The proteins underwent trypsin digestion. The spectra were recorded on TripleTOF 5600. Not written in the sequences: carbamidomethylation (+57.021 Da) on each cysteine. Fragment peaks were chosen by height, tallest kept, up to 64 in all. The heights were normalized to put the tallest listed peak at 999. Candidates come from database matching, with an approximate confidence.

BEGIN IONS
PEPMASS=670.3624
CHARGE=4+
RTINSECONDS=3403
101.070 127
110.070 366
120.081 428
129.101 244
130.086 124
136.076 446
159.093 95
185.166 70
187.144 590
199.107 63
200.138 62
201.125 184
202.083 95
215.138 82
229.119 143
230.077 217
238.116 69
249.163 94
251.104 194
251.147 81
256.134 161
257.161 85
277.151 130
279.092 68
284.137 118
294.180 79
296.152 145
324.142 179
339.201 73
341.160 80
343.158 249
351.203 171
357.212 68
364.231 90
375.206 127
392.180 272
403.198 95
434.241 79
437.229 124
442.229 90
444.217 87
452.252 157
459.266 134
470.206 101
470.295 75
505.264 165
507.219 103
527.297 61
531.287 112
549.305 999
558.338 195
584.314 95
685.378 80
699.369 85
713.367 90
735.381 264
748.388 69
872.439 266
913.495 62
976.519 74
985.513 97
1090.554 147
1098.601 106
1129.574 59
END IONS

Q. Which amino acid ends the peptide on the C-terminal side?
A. K, lysine.

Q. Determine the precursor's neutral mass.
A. 2677.420 Da, obtained as 4 × (m/z − 1.00728).

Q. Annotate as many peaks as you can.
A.
294.18,y(2)
351.20,y(3)
452.25,y(4)
549.31,y(5)
735.38,y(6)
872.44,y(7)
985.51,y(8)
1098.60,y(9)
215.14,b(2)
444.22,b(4)
685.38,b(6)
913.50,b(8)
129.10,y(1)-H2O
130.09,y(1)-NH3
277.15,y(2)-NH3
434.24,y(4)-H2O
531.29,y(5)-H2O
187.14,a(2)
199.11,int(PT)
201.13,int(DL-CO)
202.08,int(ND-CO)
229.12,int(DL)
230.08,int(ND)
284.14,int(WP)
324.14,int(HW)
343.16,int(LND)
357.21,int(DLK)
364.23,int(LIH)
392.18,int(LDY)
403.20,int(PTGF)
437.23,int(IHW)
470.30,int(DLKL)
505.26,int(LDYL)
527.30,int(YLIH)
110.07,imm(H)
120.08,imm(F)
136.08,imm(Y)
159.09,imm(W)

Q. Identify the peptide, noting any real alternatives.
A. TLNDLKLDYLDLYLIHWPTGFK 0.99